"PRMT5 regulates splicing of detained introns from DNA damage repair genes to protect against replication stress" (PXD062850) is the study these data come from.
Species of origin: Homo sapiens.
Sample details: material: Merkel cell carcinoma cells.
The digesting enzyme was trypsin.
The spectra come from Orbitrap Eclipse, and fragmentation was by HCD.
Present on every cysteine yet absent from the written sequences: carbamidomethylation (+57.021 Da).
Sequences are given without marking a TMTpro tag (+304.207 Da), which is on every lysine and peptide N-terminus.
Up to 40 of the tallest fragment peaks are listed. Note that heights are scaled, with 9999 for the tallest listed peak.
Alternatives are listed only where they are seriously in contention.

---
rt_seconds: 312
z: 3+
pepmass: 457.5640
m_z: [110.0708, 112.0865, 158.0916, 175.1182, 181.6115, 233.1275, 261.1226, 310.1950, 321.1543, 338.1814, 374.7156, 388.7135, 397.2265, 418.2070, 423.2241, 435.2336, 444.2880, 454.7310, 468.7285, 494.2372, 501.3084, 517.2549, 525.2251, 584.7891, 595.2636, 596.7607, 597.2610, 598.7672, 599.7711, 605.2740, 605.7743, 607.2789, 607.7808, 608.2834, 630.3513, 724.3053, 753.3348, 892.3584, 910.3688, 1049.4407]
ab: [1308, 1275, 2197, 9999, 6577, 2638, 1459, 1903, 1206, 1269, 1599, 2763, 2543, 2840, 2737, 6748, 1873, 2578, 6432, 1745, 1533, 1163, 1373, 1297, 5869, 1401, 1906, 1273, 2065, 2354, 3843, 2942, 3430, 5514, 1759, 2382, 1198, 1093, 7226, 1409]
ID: RGEECPYR (confident, 99%)
Mods: only the fixed ones
Formula: C51[13C]7H92N16[15N]2O18S
Theoretical neutral mass: 1369.6733 Da
Precursor mass error: -2.3 ppm
Explained intensity: 53%
Backbone bonds with an ion: 6 of 7
Source protein: Pre-mRNA-splicing factor RBM22 (RBM22, Q9NW64)
Residues: 175-182
Organism: Homo sapiens
Measured neutral mass: 1369.670 Da
Annotation: 175.12 is y1 +R; 338.18 is y2 +Y; 435.23 is y3 +P; 595.26 is y4 +C; 724.31 is y5 +E; 910.37 is y7 +GE; 388.71 is b4++; 468.73 is b5++ +C; 517.25 is b6++ +P; 158.09 is y1-NH3; 321.15 is y2-NH3; 418.21 is y3-NH3; 892.36 is y7-H2O; 501.31 is b2-NH3; 630.35 is b3-NH3; 233.13 is PY-CO internal; 261.12 is PY internal; 112.09 is immonium R-NH3